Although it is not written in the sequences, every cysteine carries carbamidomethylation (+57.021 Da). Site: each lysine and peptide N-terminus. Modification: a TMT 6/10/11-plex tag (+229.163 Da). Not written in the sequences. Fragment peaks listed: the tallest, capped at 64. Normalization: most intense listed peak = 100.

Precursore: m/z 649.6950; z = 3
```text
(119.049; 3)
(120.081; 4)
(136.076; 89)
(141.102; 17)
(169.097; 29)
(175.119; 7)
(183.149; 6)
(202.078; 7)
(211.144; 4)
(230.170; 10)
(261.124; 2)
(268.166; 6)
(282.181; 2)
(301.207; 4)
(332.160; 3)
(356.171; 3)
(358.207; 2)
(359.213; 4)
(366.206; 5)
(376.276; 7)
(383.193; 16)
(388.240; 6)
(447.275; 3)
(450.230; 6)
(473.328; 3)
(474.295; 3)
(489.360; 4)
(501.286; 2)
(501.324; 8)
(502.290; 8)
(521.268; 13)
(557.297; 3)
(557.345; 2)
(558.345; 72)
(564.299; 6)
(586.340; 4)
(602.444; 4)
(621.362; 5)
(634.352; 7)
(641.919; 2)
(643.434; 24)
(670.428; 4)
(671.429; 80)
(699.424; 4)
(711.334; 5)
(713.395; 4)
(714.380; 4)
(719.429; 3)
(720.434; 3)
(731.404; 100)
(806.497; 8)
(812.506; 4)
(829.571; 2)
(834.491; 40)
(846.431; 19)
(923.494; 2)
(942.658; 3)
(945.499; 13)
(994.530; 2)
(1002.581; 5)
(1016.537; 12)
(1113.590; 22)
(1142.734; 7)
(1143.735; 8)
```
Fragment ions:
| m/z | ion |
|---|---|
| 175.119 | y1 |
| 450.230 | y4 |
| 521.268 | y5 |
| 634.352 | y6 |
| 731.404 | y7 |
| 366.206 | y7^2+ |
| 846.431 | y8 |
| 945.499 | y9 |
| 1016.537 | y10 |
| 1113.590 | y11 |
| 557.297 | y11^2+ |
| 301.207 | b1 |
| 388.240 | b2 |
| 501.324 | b3 |
| 558.345 | b4 |
| 671.429 | b5 |
| 834.491 | b6 |
| 1002.581 | b8 |
| 713.395 | y7-H2O |
| 714.380 | y7-NH3 |
| 473.328 | a3 |
| 643.434 | a5 |
| 806.497 | a6 |
| 141.102 | int. PA-CO |
| 169.097 | int. PA |
| 183.149 | int. PL-CO |
| 211.144 | int. PL |
| 261.124 | int. YP |
| 268.166 | int. PAV |
| 282.181 | int. PLA |
| 332.160 | int. YPA |
| 383.193 | int. PAVD |
| 136.076 | Y immonium |
| 230.170 | intact tag |
Best hit: ASLGIYPAVDPLASTSR (prob. 99%)
Modifications: only the fixed ones; Elemental formula: C84[13C]4H144N21[15N]O27; Calculated mass: 1946.0676 Da; Residues the ladder does not order: S14-S16

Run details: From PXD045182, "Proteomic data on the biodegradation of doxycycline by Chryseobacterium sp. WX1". Organism(s): Chryseobacterium sp. P567. Sample conditions: strain: WX1; material: cells; time: 24 h; medium: doxycycline degradation medium. Enzyme: trypsin. Setup: Orbitrap Exploris 480, HCD.